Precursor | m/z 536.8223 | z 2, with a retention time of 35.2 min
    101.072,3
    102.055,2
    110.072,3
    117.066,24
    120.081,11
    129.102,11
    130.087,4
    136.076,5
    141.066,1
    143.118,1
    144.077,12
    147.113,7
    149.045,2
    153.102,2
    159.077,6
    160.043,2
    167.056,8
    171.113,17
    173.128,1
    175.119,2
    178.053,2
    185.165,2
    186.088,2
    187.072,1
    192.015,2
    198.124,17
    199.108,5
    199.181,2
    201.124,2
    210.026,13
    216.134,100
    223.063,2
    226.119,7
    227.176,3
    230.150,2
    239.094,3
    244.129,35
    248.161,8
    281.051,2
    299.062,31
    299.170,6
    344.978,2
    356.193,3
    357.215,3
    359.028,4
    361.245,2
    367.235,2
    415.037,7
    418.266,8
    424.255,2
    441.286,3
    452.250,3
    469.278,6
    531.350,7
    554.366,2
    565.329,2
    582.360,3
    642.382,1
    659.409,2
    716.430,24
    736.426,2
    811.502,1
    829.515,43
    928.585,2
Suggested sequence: [Carbamidomethyl]-SVLGQLGITK
Match probability: 80%
Runners-up: other, 20%
Measured neutral mass: 1071.630 Da
Labelled peaks:
m/z 216.134: a2+
m/z 829.515: y8+
m/z 244.129: b2+
m/z 716.430: y7+
m/z 117.066: a1+
m/z 171.113: internal LG
m/z 129.102: y1-H2O+
m/z 248.161: y2+
m/z 418.266: y4+
m/z 147.113: y1+
m/z 226.119: b2-H2O+
m/z 531.350: y5+
m/z 299.170: internal LGQ
m/z 130.087: y1-NH3+
m/z 356.193: internal GQLG
m/z 101.072: imm Q
m/z 357.215: b3+
m/z 361.245: y3+
m/z 659.409: y6+
m/z 928.585: y9+
m/z 230.150: y2-H2O+
m/z 186.088: internal GQ
m/z 811.502: y8-H2O+
m/z 143.118: internal LG-CO
m/z 642.382: y6-NH3+

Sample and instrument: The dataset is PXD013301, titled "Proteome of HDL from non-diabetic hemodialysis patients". Sample: Homo sapiens. The sample: material: HDL from plasma; clinical group: hemodialysis, non-diabetic. Protein cleavage by trypsin. Mass spectrometer: Q Exactive.